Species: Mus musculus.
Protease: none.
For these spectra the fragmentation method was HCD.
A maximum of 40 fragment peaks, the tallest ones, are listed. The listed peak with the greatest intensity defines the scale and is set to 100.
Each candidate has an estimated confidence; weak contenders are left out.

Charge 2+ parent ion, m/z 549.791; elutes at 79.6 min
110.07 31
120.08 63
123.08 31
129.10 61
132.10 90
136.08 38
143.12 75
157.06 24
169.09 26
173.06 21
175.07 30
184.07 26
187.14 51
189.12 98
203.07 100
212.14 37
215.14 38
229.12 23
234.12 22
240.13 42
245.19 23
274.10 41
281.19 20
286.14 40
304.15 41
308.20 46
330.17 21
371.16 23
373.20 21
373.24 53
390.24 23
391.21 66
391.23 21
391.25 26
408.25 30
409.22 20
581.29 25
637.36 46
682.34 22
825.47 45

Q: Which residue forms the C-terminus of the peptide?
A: The residue is leucine or isoleucine (L/I).

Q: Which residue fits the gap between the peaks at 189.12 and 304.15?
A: Delta = 115.03; match: aspartate (D) (residue mass 115.03).

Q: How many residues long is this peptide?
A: It has 11 residues.

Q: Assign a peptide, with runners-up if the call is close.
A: SDAPPLTLDGI
Confidence: very high, 99%

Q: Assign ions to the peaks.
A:
ion	m/z
y1+	132.10
y2+	189.12
y3+	304.15
y8+	825.47
b2+	203.07
b3+	274.10
b4+	371.16
b6+	581.29
b7+	682.34
y3-H2O+	286.14
a2+	175.07
int(PPL)	308.20
int(TLD)	330.17
int(PPLTLD)	637.36

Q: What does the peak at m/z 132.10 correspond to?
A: The identity of the m/z 132.10 peak is y1+: the last residue (I), charge 1+.

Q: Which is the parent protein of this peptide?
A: Acyl carrier protein, mitochondrial (Ndufab1, Q9CR21), residues 69 to 79.

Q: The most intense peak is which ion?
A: It is b2+ at m/z 203.07: the first 2 residues (SD), charge 1+.

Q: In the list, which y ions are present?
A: y1, y2, y3 and y8.